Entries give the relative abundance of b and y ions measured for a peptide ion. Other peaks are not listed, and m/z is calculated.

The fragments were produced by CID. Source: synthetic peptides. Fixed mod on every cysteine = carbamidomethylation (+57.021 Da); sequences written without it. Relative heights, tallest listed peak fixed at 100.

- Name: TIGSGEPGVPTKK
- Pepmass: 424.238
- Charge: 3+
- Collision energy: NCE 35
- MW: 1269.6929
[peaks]
> 188.631[2] [y(3)^2+]
> 215.139[9] [b(2)]
> 363.729[2] [y(7)^2+]
> 473.308[2] [y(4)]
> 500.277[1] [y(10)^2+]
> 528.788[100] [y(11)^2+]

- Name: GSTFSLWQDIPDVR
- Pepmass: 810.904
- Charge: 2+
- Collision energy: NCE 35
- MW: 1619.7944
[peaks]
> 274.187[30] [y(2)]
> 393.177[2] [b(4)]
> 480.209[1] [b(5)]
> 486.267[100] [y(4)]
> 593.293[5] [b(6)]
> 599.351[11] [y(5)]
> 688.354[3] [y(11)^2+]
> 714.378[18] [y(6)]
> 738.878[2] [y(12)^2+]
> 779.372[7] [b(7)]
> 782.394[18] [y(13)^2+]
> 842.437[20] [y(7)]
> 907.431[6] [b(8)]
> 1022.458[8] [b(9)]
> 1028.516[33] [y(8)]
> 1135.542[71] [b(10)]
> 1141.600[6] [y(9)]
> 1228.632[8] [y(10)]
> 1232.595[1] [b(11)]
> 1347.622[4] [b(12)]
> 1446.690[7] [b(13)]

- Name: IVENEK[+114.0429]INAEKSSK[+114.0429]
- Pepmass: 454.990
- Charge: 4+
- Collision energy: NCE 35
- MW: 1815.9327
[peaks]
> 213.160[20] [b(2)]
> 261.156[3] [y(1)]
> 282.161[1] [y(4)^2+]
> 330.845[2] [y(8)^3+]
> 342.202[3] [b(3)]
> 346.682[2] [y(5)^2+]
> 348.188[2] [y(2)]
> 382.201[8] [y(6)^2+]
> 411.558[6] [y(9)^3+]
> 414.217[4] [b(6)^2+]
> 435.220[7] [y(3)]
> 439.222[27] [y(7)^2+]
> 470.759[2] [b(7)^2+]
> 492.586[11] [y(11)^3+]
> 495.764[14] [y(8)^2+]
> 519.602[1] [b(13)^3+]
> 527.780[2] [b(8)^2+]
> 535.601[77] [y(12)^3+]
> 563.299[11] [b(9)^2+]
> 563.315[7] [y(4)]
> 568.623[100] [y(13)^3+]
> 585.288[5] [b(5)]
> 616.833[3] [y(9)^2+]
> 681.355[5] [y(10)^2+]
> 692.357[7] [y(5)]
> 738.376[4] [y(11)^2+]
> 763.394[4] [y(6)]
> 827.426[3] [b(6)]
> 877.437[1] [y(7)]

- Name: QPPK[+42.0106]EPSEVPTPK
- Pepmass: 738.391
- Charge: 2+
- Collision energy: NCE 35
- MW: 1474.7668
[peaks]
> 244.166[4] [y(2)]
> 323.171[2] [b(3)]
> 345.213[1] [y(3)]
> 442.266[22] [y(4)]
> 541.334[16] [y(5)]
> 577.309[5] [y(10)^2+]
> 616.812[6] [b(11)^2+]
> 625.835[65] [y(11)^2+]
> 670.377[2] [y(6)]
> 674.361[8] [y(12)^2+]
> 757.409[1] [y(7)]
> 854.462[100] [y(8)]
> 935.447[1] [b(8)]
> 983.504[15] [y(9)]
> 1034.515[1] [b(9)]
> 1232.616[1] [b(11)]
> 1250.663[7] [y(11)]
> 1329.668[1] [b(12)]

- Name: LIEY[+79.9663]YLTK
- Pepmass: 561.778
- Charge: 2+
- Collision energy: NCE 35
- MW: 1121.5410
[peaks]
> 227.175[17] [b(2)]
> 248.160[4] [y(2)]
> 356.218[3] [b(3)]
> 448.694[2] [y(6)^2+]
> 505.236[8] [y(7)^2+]
> 524.308[2] [y(4)]
> 599.248[2] [b(4)]
> 762.311[1] [b(5)]
> 767.338[14] [y(5)]
> 875.395[5] [b(6)]
> 896.380[100] [y(6)]
> 976.443[2] [b(7)]
> 1009.464[3] [y(7)]

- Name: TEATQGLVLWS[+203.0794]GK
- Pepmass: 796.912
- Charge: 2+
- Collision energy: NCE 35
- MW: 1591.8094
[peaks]
> 531.241[1] [b(5)]
> 701.346[2] [b(7)]
> 913.499[3] [b(9)]
> 1099.578[5] [b(10)]
> 1389.690[100] [b(11)]

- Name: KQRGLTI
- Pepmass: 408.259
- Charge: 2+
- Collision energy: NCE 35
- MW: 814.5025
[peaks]
> 132.102[9] [y(1)]
> 233.150[30] [y(2)]
> 292.187[13] [b(5)^2+]
> 342.711[91] [b(6)^2+]
> 559.356[22] [y(5)]
> 583.367[39] [b(5)]
> 684.415[4] [b(6)]
> 687.415[100] [y(6)]